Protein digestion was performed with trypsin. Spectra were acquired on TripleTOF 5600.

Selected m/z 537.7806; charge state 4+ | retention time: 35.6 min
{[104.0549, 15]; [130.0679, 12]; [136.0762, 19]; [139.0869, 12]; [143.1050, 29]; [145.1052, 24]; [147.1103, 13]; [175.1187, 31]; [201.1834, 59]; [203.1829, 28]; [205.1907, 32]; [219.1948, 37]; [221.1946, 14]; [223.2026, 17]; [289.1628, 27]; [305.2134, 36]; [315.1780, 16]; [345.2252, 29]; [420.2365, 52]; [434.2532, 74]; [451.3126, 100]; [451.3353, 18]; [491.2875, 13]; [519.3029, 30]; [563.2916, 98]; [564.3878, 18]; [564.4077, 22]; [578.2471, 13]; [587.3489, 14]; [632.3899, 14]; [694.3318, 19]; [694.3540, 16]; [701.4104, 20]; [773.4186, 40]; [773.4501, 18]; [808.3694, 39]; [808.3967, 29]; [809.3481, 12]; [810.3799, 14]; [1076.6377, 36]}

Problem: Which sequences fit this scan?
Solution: [+304.2054]-EEMNLEDSANFIK[+304.2054] (99%)

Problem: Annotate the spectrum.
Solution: {"immonium M": 104.0549, "b1": 434.2532, "y1": 451.3126, "b2": 563.2916, "y2": 564.4077, "b3": 694.3318, "b4": 808.3694}